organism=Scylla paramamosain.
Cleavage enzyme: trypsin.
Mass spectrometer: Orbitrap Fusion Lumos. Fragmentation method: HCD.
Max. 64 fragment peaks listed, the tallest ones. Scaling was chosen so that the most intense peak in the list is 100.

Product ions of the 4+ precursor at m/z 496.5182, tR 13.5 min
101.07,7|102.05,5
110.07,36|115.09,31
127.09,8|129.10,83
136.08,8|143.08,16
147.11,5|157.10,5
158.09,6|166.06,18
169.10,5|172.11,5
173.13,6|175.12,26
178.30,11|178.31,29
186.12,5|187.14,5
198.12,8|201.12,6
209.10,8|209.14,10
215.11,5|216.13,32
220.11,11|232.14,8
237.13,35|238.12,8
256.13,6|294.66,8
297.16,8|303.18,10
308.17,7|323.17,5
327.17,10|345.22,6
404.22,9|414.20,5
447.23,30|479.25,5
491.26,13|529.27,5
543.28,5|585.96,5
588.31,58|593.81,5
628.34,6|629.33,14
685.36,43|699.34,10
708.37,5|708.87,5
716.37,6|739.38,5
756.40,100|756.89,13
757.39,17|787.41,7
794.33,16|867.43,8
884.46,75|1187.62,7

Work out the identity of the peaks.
{"imm Q": 101.07, "a2": 115.09, "b2": 143.08, "y1-NH3": 158.09, "y1": 175.12, "y2-NH3": 215.11, "y2": 232.14, "PSA-H2O internal": 238.12, "PSA internal": 256.13, "y6 2+": 294.66, "PAQ internal": 297.16, "y3": 303.18, "PSAA internal": 327.17, "y4": 404.22, "QPST internal": 414.20, "y5": 491.26, "y6": 588.31, "y12 2+": 593.81, "y13 2+": 629.33, "y7-NH3": 699.34, "y15 2+": 708.37, "y15 2+ M+1": 708.87, "y7": 716.37, "y16 2+": 756.89, "y16 2+ M+1": 757.39, "y8": 787.41, "y9-NH3": 867.43, "y9": 884.46}

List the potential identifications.
- AALSKPSAASSKPAQPSTAGR: 0.99

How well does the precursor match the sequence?
Expected m/z 496.5209; deviation -5.4 ppm.

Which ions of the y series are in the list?
y1, y2, y3, y4, y5, y6, y7, y8, y9, y12, y13, y15 and y16.

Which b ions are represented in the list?
b2.